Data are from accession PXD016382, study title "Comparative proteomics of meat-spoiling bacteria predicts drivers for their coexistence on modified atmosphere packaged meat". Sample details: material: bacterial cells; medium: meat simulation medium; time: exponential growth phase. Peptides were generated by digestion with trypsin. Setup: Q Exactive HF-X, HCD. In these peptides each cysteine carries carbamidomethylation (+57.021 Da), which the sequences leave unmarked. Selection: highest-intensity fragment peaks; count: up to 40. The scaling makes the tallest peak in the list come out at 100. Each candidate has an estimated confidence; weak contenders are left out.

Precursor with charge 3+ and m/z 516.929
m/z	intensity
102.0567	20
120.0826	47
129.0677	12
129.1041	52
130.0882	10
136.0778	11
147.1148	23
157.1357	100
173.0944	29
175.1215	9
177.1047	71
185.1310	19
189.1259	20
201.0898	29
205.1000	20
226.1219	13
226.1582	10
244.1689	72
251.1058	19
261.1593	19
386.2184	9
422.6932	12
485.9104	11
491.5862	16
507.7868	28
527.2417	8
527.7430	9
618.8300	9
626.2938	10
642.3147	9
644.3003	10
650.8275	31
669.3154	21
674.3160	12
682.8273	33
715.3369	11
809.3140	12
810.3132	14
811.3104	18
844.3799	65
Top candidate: AINEM(ox)M(ox)DRPVVNK
Match probability: 0.90
Elemental formula: C63H109N19O22S2; Explained intensity: 23%; Backbone bonds with an ion: 3 of 12; Source protein: tRNA 5-hydroxyuridine methyltransferase (trmR, A0AAW9JVG7); Residues: 2-14
Peaks accounted for:
* 130.0882 = y(1)-NH3
* 147.1148 = y(1)
* 157.1357 = a(2)
* 185.1310 = b(2)
* 261.1593 = y(2)
* 674.3160 = y(11)-NH3(2+)
* 682.8273 = y(11)(2+)